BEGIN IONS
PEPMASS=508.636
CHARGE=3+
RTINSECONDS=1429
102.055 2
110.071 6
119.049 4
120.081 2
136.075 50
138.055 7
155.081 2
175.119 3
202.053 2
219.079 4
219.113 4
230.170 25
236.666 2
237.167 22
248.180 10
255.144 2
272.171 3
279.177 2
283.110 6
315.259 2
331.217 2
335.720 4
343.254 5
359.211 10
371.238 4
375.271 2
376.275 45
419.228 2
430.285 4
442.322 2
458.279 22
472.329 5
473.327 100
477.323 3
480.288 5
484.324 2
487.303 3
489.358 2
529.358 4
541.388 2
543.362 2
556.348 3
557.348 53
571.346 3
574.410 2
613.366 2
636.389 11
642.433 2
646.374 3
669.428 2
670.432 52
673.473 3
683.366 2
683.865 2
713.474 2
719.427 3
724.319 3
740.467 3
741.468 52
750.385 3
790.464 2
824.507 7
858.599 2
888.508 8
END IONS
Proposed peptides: {"[+229.1629]-EVVLAM[+15.9949]YPK[+229.1629]": "99%"}
Mods: a TMT 6/10/11-plex tag on the N-terminus, oxidation on M6 and a TMT 6/10/11-plex tag on K9 | Matched intensity: 79% | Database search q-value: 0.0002
Assigned peaks: [(376.275, "y1 +K[+229.1629]"), (473.327, "y2 +P"), (237.167, "y2++"), (636.389, "y3 +Y"), (359.211, "b1 +[+229.1629]-E"), (458.279, "b2 +V"), (557.348, "b3 +V"), (670.432, "b4 +L"), (741.468, "b5 +A"), (888.508, "b6 +M[+15.9949]"), (719.427, "y4-CH4SO"), (790.464, "y5-CH4SO"), (824.507, "b6-CH4SO"), (331.217, "a1"), (430.285, "a2"), (529.358, "a3"), (642.433, "a4"), (713.474, "a5"), (487.303, "precursor-CH4SO+++"), (219.079, "AM[+15.9949] internal"), (102.055, "immonium E"), (136.075, "immonium Y"), (230.170, "cleaved tag")]

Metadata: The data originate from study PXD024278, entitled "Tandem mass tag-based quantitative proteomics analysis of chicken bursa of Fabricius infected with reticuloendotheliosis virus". The analysed material came from Gallus gallus. Digestion protease: trypsin. Fragmentation was carried out by HCD, with Q Exactive Plus as the instrument.